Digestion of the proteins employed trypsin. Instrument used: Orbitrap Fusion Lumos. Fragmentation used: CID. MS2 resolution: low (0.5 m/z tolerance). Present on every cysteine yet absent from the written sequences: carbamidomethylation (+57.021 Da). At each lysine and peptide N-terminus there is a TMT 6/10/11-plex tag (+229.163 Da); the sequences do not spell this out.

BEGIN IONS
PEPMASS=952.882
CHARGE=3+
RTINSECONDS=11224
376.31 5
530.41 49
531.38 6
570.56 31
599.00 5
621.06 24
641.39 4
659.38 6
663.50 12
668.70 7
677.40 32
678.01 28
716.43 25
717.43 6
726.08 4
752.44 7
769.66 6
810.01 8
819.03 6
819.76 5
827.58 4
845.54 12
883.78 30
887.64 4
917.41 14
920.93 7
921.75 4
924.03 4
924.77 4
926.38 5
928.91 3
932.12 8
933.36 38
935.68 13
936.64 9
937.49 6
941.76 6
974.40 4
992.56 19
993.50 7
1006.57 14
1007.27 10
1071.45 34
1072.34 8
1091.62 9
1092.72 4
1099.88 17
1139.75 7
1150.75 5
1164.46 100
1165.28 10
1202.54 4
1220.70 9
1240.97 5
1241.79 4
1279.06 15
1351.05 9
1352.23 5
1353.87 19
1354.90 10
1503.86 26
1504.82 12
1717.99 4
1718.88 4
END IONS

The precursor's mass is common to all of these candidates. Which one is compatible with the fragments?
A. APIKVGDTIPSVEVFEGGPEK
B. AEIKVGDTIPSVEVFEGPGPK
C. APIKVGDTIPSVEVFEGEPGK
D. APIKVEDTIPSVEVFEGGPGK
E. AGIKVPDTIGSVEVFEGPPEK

C = APIKVGDTIPSVEVFEGEPGK.

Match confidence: 0.99
Assigned peaks: 376.31: y1, 530.41: y3, 659.38: y4, 716.43: y5, 845.54: y6, 992.56: y7, 1091.62: y8, 1220.70: y9, 1503.86: y12, 752.44: y12++, 1717.99: y14, 917.41: y15++, 1279.06: y20++, 1139.75: b7, 570.56: b7++, 1240.97: b8, 621.06: b8++, 1353.87: b9, 677.40: b9++, 726.08: b10++, 769.66: b11++, 819.03: b12++, 883.78: b13++, 933.36: b14++, 1006.57: b15++, 1071.45: b16++, 1099.88: b17++, 1164.46: b18++, 641.39: y4-H2O, 827.58: y6-H2O, 810.01: b12-H2O++, 531.38: y3 iso1, 717.43: y5 iso1, 993.50: y7 iso1, 1092.72: y8 iso1, 1241.79: b8 iso1, 1354.90: b9 iso1, 1504.82: y12 iso1, 1718.88: y14 iso1